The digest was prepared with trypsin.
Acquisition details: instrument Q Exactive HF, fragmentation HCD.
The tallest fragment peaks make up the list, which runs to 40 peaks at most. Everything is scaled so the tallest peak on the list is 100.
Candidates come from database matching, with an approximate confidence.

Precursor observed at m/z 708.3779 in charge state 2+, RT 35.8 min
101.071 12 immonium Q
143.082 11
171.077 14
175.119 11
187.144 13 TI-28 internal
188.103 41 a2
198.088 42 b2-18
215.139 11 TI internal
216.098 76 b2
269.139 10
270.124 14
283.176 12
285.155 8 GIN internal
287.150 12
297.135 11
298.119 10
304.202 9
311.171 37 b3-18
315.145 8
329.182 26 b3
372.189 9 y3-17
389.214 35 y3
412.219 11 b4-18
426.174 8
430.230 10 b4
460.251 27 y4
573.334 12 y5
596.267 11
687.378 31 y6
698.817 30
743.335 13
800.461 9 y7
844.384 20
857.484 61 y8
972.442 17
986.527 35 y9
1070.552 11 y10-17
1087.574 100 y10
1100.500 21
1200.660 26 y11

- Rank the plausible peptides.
  NTITEGINLANQK 0.99
Further peaks fit a co-eluting peptide: QWQQTFYEER [z=2] - 175.119 = y1, 315.145 = b2, 596.267 = y4, 743.335 = y5, 844.384 = y6, 972.442 = y7, 1100.500 = y8